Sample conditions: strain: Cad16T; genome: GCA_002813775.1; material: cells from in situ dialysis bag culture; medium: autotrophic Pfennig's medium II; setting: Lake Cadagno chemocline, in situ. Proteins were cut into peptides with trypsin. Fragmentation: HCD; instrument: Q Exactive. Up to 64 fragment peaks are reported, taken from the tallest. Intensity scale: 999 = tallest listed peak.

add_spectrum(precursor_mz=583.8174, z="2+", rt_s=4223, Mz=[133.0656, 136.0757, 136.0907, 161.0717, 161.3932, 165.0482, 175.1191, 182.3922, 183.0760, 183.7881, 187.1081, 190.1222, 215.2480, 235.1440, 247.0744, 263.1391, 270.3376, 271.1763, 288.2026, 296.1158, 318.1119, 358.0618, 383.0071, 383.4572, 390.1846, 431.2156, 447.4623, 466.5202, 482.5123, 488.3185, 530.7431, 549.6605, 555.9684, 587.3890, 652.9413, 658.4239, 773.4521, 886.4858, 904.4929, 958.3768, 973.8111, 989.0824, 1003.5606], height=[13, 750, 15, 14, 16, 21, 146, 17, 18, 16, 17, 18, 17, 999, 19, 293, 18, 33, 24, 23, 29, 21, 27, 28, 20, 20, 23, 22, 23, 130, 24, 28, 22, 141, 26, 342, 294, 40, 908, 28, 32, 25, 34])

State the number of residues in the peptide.
Peptide length = 10 residues.

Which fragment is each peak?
{"y(1)+ +R": 175.1191, "y(2)+ +I": 288.2026, "y(4)+ +SL": 488.3185, "y(5)+ +V": 587.3890, "y(6)+ +A": 658.4239, "y(7)+ +D": 773.4521, "y(8)+ +M": 904.4929, "y(9)+ +V": 1003.5606, "b(2)+ +YV": 263.1391, "y(2)-NH3+": 271.1763, "y(8)-H2O+": 886.4858, "a(2)+": 235.1440, "internal-VS": 187.1081, "internal-MD": 247.0744, "internal-MDA": 318.1119, "immonium Y": 136.0757}

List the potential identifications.
YVMDAVSLIR - near certain

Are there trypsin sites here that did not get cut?
None.

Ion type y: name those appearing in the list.
y1, y2, y4, y5, y6, y7, y8 and y9.

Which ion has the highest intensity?
For m/z 235.1440, the assignment is a(2)+: the first 2 residues (YV), charge 1+, minus CO.

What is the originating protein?
Uroporphyrinogen decarboxylase (hemE, A0A2K8U868), residues 123 to 132.